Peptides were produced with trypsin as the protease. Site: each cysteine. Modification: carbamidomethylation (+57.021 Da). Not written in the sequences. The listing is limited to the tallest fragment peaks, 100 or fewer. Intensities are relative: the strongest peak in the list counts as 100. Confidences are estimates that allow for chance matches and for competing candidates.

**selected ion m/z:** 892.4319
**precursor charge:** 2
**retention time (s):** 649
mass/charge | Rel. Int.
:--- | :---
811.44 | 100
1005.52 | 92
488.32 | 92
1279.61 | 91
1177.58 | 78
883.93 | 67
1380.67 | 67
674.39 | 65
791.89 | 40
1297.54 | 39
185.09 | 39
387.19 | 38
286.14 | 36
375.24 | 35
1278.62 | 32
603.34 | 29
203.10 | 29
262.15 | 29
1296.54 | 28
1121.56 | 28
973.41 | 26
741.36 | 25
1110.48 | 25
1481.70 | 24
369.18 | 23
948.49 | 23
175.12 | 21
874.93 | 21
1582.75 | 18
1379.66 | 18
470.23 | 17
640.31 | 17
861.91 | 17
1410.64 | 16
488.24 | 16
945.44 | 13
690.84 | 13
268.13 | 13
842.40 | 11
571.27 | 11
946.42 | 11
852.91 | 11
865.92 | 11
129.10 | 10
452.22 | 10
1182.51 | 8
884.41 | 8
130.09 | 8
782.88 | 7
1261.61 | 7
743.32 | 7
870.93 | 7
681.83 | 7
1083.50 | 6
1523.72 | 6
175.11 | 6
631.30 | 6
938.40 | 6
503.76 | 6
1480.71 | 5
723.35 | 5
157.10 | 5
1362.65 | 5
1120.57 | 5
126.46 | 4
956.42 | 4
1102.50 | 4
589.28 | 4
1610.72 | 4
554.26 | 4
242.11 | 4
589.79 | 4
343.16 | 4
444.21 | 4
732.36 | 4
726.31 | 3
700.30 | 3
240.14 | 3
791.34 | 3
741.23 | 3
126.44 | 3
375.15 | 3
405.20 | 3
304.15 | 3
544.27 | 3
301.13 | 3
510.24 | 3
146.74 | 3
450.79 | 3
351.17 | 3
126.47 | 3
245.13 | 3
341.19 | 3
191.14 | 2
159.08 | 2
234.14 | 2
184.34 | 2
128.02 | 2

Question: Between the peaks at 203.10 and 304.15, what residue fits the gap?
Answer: Measured gap 101.05 versus residue mass 101.05: a match to threonine (T).

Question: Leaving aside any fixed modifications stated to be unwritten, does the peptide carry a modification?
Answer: No reportable modification.

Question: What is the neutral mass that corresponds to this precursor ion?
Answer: 1782.849 Da, where the mass equals 2 times (m/z − 1.00728).

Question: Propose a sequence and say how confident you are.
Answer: TTTTTTGDGHHADILSR
Probability: 99%

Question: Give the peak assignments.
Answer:
159.08	internal TG
175.11	a2
175.12	y1
185.09	b2-18
203.10	b2
245.13	y2-17
262.15	y2
286.14	b3-18
304.15	b3
375.15	internal TTGD
375.24	y3
387.19	b4-18
405.20	b4
488.24	b5-18
488.32	y4
589.28	y11(2+)
603.34	y5
631.30	y12-17(2+)
674.39	y6
681.83	y13-17(2+)
732.36	y14-17(2+)
782.88	y15-17(2+)
811.44	y7
883.93	parent-17(2+)
948.49	y8
973.41	b10
1005.52	y9
1110.48	b11
1120.57	y10
1177.58	y11
1261.61	y12-17
1278.62	y12
1296.54	b13
1297.54	b13 isotope
1362.65	y13-17
1379.66	y13
1480.71	y14

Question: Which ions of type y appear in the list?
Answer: y1, y2, y3, y4, y5, y6, y7, y8, y9, y10, y11, y12, y13 and y14.